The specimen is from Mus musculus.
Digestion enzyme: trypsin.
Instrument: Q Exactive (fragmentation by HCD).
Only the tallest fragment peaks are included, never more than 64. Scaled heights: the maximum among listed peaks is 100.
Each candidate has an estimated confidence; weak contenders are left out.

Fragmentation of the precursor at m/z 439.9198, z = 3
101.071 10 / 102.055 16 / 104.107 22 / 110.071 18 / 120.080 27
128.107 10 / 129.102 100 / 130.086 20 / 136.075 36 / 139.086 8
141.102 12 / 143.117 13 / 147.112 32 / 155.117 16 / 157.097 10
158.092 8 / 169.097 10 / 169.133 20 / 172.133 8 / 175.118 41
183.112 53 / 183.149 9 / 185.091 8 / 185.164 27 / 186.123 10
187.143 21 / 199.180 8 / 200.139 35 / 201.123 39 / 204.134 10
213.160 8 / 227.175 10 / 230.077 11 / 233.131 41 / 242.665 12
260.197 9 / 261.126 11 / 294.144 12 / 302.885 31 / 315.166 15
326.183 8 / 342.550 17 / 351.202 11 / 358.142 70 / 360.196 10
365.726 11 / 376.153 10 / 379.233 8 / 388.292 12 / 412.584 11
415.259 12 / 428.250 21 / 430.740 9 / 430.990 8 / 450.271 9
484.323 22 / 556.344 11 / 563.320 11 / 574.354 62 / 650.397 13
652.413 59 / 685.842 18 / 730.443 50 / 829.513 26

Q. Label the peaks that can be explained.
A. 147.112 = y1 +K, 260.197 = y2 +I, 388.292 = y3 +K, 574.354 = y5 +GE, 730.443 = y7 +GV, 365.726 = y7^2+, 829.513 = y8 +V, 415.259 = y8^2+, 376.153 = b3 +EVM[Oxidation], 129.102 = y1-18, 130.086 = y1-17, 556.344 = y5-18, 358.142 = b3-18, 102.055 = a1, 201.123 = a2, 315.166 = int. GEK, 360.196 = int. VM[Oxidation]I, 428.250 = int. GEKI

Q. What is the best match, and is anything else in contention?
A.
#1 EVM[Oxidation]IVGVGEKIK | 0.99

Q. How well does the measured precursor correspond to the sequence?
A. The deviation from the calculated m/z of 439.9197 is +0.1 ppm.

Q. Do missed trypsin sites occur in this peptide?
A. Yes; the enzyme missed 1, after K10.

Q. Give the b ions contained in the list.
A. b3.